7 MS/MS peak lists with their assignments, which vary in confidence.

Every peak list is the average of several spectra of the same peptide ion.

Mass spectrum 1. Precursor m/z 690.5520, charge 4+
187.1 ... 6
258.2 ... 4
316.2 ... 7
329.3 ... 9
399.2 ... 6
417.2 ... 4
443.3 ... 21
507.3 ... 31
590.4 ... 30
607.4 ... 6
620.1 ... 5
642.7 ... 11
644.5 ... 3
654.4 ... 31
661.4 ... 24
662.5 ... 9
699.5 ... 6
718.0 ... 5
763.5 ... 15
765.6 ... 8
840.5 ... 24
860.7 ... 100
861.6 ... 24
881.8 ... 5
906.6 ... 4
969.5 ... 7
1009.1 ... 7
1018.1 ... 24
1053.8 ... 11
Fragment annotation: {"b4": 399.2, "y4": 507.3, "b6": 607.4, "y5": 654.4, "b7": 763.5, "b14-H2O++": 765.6, "y7": 840.5, "b16++": 860.7, "y8": 969.5, "b19-H2O++": 1009.1, "b19++": 1018.1, "b20++": 1053.8}
Candidate: GHGFAHRPQSVEEDGDAEDAFNAM[+15.9949]R - 90%
Chemical formula: C114H167N37O42S | Order not fixed by the main ion series: G1-F4, A5-H6, P8-D16, N22-R25

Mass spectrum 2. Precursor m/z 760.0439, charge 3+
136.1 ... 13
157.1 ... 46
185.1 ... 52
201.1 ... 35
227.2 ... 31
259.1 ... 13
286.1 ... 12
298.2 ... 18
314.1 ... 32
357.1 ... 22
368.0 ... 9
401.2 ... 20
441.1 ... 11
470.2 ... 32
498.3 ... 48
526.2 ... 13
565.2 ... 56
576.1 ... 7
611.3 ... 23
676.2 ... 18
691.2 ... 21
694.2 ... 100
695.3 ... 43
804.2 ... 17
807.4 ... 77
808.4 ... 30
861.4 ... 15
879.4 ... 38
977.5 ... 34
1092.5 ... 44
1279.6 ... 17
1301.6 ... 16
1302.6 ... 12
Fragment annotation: {"a2 or y1-H2O": 157.1, "b2": 185.1, "a4": 357.1, "b5": 498.3, "y4": 565.2, "b6": 611.3, "y5-H2O": 676.2, "y5": 694.2, "y5 M+1": 695.3, "y6": 807.4, "y6 M+1": 808.4, "y7-NH3": 861.4, "y8": 977.5, "y9": 1092.5, "b11": 1301.6, "b11 M+1": 1302.6}
Candidate: LAAEILM[+15.9949]QNWDVALEEFNR - 75%; else LAAEILMQNW[+15.9949]DVALEEFNR - 15%
Positional isomers that this scan does not fully resolve.

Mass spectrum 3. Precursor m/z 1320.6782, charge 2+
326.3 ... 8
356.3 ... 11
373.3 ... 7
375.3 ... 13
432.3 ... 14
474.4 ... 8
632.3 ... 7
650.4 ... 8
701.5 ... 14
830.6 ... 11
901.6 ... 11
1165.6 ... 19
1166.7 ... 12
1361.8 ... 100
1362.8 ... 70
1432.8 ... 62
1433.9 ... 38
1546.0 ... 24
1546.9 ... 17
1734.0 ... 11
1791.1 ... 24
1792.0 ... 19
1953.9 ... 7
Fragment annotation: {"b4": 375.3, "b5": 474.4, "y7": 701.5, "y8": 830.6, "y9": 901.6, "y11": 1165.6, "y11 M+1": 1166.7, "y13": 1361.8, "y13 M+1": 1362.8, "y14": 1432.8, "y14 M+1": 1433.9, "y15": 1546.0, "y15 M+1": 1546.9, "y17": 1734.0, "y18": 1791.1, "y18 M+1": 1792.0, "y19": 1953.9}
Candidate: FVAGVGVGYGGMIAPVYTAEISPAASR - 90%
Chemical formula: C120H186N30O35S | Order not fixed by the main ion series: F1-G4, G6-G8, G11-M12, P15-V16, Y17-T18, I21-R27

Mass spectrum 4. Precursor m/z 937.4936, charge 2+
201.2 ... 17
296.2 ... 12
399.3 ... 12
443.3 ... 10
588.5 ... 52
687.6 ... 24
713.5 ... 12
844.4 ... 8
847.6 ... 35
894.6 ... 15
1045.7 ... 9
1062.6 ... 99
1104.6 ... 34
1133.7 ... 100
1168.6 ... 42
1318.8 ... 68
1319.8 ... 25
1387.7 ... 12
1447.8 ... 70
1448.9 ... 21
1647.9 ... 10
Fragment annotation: {"a4": 399.3, "y6": 588.5, "y7": 687.6, "a7": 713.5, "y8": 847.6, "y10-NH3": 1045.7, "y10": 1062.6, "y11": 1133.7, "y13": 1318.8, "y13 M+1": 1319.8, "y14": 1447.8, "y14 M+1": 1448.9, "y16": 1647.9}
Candidate: ILTVENAASQC[+57.0215]VGTAIAR - 90%
Chemical formula: C78H136N24O27S | Order not fixed by the main ion series: T3-V4, N6-A7, S9-Q10, G13-R18

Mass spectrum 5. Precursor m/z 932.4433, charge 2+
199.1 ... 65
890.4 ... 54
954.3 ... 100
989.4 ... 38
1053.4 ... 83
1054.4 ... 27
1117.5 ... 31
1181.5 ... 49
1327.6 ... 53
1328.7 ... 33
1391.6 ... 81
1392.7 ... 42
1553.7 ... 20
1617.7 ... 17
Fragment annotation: {"y8": 954.3, "y9": 1053.4, "y9 M+1": 1054.4, "y10": 1181.5, "y12": 1391.6, "y12 M+1": 1392.7, "y14": 1617.7}
Candidate: FVPEPLQVSDETM[+15.9949]AER - 90%
Chemical formula: C80H126N20O29S | Order not fixed by the main ion series: F1-V2, P3-E4, P5-L6, S9-R16

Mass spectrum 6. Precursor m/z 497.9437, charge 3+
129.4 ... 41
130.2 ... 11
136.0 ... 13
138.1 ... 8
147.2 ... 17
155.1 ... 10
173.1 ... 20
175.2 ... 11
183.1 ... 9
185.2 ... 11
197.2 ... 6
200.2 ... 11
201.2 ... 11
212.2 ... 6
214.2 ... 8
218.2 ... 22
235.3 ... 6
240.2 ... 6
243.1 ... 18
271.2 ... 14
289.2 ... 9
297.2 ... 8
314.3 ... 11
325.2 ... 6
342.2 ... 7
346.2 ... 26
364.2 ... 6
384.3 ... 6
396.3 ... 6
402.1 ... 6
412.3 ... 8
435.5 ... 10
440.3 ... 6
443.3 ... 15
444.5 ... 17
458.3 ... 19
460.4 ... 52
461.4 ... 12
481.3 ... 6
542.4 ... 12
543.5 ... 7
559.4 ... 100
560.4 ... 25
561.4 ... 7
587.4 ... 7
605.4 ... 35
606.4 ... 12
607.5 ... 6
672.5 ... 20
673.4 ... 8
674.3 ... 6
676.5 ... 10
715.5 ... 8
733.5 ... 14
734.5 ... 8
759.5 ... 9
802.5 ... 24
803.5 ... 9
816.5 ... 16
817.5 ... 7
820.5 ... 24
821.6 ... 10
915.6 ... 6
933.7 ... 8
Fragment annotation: {"y1": 147.2, "a2": 214.2, "y2": 218.2, "y3-H2O": 271.2, "y3": 289.2, "b3-H2O": 325.2, "y4": 346.2, "y10-H2O++": 435.5, "b4-H2O": 440.3, "y5-NH3": 443.3, "y10++": 444.5, "b4": 458.3, "y5": 460.4, "y5 M+1": 461.4, "y6-NH3": 542.4, "y6": 559.4, "y6 M+1": 560.4, "b5-H2O": 587.4, "b5": 605.4, "b5 M+1": 606.4, "y7": 672.5, "b6": 676.5, "b7-H2O": 715.5, "b7": 733.5, "b7 M+1": 734.5, "y8": 759.5, "b8-H2O": 802.5, "b8-H2O M+1": 803.5, "y9": 816.5, "y9 M+1": 817.5, "b8": 820.5, "b8 M+1": 821.6, "b9-H2O": 915.6, "b9": 933.7}
Candidate: KLTDFAGSIVNGAAK - 99%
Chemical formula: C66H110N18O21 | Order not fixed by the main ion series: K1-D4

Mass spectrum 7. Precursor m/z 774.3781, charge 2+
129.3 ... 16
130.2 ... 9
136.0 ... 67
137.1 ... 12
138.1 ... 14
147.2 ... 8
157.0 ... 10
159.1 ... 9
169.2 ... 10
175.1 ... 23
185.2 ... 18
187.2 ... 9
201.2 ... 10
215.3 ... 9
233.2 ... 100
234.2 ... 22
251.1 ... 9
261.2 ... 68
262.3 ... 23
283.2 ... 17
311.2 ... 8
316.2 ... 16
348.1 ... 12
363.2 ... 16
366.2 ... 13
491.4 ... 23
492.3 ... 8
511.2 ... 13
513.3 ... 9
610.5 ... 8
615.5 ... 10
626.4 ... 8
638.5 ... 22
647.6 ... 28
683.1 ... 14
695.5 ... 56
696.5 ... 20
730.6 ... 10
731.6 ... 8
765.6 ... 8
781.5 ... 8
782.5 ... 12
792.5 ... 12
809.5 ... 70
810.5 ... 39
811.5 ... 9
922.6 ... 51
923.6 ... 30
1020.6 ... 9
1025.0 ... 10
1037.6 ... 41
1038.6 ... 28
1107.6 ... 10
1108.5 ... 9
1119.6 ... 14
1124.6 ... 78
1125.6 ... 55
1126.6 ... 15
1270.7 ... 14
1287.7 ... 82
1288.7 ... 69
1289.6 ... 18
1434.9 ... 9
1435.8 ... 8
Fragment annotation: {"Imm-Y": 136.0, "y1": 175.1, "a2": 233.2, "b2": 261.2, "y2": 262.3, "y3": 363.2, "y4": 491.4, "y4 M+1": 492.3, "b4": 511.2, "b5": 626.4, "y5": 638.5, "y6": 695.5, "y6 M+1": 696.5, "parent-H2O++": 765.6, "y7-NH3": 792.5, "y7": 809.5, "y7 M+1": 810.5, "y8": 922.6, "y8 M+1": 923.6, "y9-NH3": 1020.6, "y9": 1037.6, "y9 M+1": 1038.6, "y10-NH3": 1107.6, "y10": 1124.6, "y10 M+1": 1125.6, "y11": 1287.7, "y11 M+1": 1288.7, "y12": 1434.9, "y12 M+1": 1435.8}
Candidate: IFYSDLNGFQTSR - 99%
Chemical formula: C70H102N18O22 | Order not fixed by the main ion series: none

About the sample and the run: Organism of origin: Zea mays. MS/MS fragmentation: HCD. The fragment scans are low resolution (about ±0.5 m/z).